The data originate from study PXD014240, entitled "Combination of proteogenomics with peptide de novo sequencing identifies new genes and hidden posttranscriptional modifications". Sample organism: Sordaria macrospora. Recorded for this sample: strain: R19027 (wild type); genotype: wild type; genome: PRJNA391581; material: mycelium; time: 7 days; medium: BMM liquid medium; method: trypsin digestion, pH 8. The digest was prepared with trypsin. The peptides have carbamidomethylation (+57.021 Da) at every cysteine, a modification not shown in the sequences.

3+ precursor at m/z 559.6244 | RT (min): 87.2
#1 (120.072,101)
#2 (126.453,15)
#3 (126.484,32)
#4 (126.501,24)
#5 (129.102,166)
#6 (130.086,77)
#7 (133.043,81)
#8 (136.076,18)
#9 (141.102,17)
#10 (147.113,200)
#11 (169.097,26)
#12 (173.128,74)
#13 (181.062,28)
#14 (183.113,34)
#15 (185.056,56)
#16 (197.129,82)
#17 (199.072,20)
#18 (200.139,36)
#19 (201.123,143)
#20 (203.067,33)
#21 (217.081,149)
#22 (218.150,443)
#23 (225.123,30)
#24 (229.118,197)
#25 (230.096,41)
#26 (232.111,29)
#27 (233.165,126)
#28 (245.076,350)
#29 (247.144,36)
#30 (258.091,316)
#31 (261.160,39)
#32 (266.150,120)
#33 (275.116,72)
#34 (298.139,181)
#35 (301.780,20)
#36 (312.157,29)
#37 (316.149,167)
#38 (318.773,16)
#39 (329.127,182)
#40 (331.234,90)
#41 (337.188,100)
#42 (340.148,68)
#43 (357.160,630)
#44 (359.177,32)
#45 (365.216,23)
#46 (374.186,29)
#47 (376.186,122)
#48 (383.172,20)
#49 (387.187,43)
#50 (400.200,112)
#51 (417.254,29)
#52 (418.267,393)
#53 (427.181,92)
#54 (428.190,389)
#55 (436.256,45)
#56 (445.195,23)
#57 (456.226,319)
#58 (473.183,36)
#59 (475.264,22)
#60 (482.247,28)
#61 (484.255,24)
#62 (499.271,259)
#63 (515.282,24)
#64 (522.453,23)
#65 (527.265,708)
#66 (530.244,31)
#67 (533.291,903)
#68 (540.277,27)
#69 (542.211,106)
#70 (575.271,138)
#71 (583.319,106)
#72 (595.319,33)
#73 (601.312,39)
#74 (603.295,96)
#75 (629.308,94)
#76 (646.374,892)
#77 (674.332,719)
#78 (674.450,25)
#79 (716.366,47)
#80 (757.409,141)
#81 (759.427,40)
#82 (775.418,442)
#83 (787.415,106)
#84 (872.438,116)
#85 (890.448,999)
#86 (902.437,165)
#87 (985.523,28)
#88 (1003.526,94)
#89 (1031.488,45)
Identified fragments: 129.102 is y1-H2O; 130.086 is y1-NH3; 133.043 is imm. C(cam); 141.102 is a2; 147.113 is y1; 169.097 is b2; 185.056 is internal-DS-H2O; 200.139 is y2-H2O; 201.123 is y2-NH3; 203.067 is internal-DS; 217.081 is internal-DE-CO; 218.150 is y2; 229.118 is internal-LD; 230.096 is internal-PC-CO; 233.165 is internal-FL-CO; 245.076 is internal-DE; 247.144 is internal-VF; 258.091 is internal-PC; 261.160 is internal-FL; 298.139 is internal-LDS-H2O; 316.149 is internal-LDS; 329.127 is b3; 331.234 is y3; 357.160 is internal-PCV; 376.186 is internal-FLD; 387.187 is internal-DSIA; 400.200 is a4; 418.267 is y4; 428.190 is b4; 445.195 is internal-ELDS; 456.226 is internal-PCVV; 473.183 is internal-DELD; 499.271 is a5; 515.282 is y5-H2O; 527.265 is b5; 533.291 is y5; 603.295 is internal-PCVVF; 646.374 is y6; 674.332 is b6; 757.409 is y7-H2O; 775.418 is y7; 787.415 is b7; 872.438 is y8-H2O; 890.448 is y8; 902.437 is b8; 985.523 is y9-H2O; 1003.526 is y9; 1031.488 is b9
Proposed peptides:
  APCVVFLDELDSIAK: 98%
Mass error: +1.3 ppm
Share of listed intensity explained: 85%
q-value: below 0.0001
Species: Sordaria macrospora
Precursor neutral mass: 1675.851 Da
Peptide ends: one end was not made by the enzyme
Order not fixed by the main ion series: A1-P2